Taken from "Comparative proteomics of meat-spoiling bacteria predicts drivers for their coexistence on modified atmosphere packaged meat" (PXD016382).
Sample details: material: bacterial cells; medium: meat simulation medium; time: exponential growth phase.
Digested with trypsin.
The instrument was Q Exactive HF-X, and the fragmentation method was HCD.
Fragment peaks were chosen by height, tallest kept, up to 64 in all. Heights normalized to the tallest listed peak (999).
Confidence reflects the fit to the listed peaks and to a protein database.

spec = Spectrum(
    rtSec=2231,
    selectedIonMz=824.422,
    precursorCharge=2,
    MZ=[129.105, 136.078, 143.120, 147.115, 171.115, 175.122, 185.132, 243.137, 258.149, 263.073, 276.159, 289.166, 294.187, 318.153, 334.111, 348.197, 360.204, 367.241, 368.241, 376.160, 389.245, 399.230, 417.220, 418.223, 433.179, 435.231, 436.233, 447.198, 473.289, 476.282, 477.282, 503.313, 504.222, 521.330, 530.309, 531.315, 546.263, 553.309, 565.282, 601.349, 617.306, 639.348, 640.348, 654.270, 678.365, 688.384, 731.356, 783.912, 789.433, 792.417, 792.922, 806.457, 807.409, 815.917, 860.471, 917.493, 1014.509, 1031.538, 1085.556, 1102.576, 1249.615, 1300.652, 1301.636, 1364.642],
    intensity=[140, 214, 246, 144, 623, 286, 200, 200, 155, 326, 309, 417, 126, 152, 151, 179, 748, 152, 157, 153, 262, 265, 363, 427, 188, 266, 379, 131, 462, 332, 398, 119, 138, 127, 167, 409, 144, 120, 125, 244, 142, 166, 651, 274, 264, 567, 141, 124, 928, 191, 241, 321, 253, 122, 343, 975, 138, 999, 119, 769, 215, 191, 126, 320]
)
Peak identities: 175.122 y_1, 289.166 y_2, 360.204 y_3, 473.289 y_4, 601.349 y_5, 688.384 y_6, 789.433 y_7, 860.471 y_8, 917.493 y_9, 1031.538 y_10, 1102.576 y_11, 1249.615 y_12, 1364.642 y_13, 171.115 b_2, 399.230 b_4, 546.263 b_5, 617.306 b_6, 731.356 b_7, 1014.509 y_10-NH3, 1085.556 y_11-NH3, 1300.652 y_13-CH4SO, 553.309 b_6-CH4SO, 143.120 a_2, 792.417 prec-CH4SO^2+, 185.132 internal AI, 263.073 internal DM(+15.99), 334.111 internal DM(+15.99)A, 376.160 internal IDM(+15.99), 447.198 internal AIDM(+15.99), 792.922 prec-CH4SO^2+ isotope
ID: VAIDM(+15.99)ANGATSQLANR
ID confidence: near certain, 99%
Modified residues: oxidation on M5
Chemical formula: C66H114N22O25S
Calculated monoisotopic mass: 1646.8046 Da
Bonds covered: 14 of 15
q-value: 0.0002
Protein match: Phosphoglucosamine mutase (glmM, A0A1D2JTH2)
Taxon: Brochothrix thermosphacta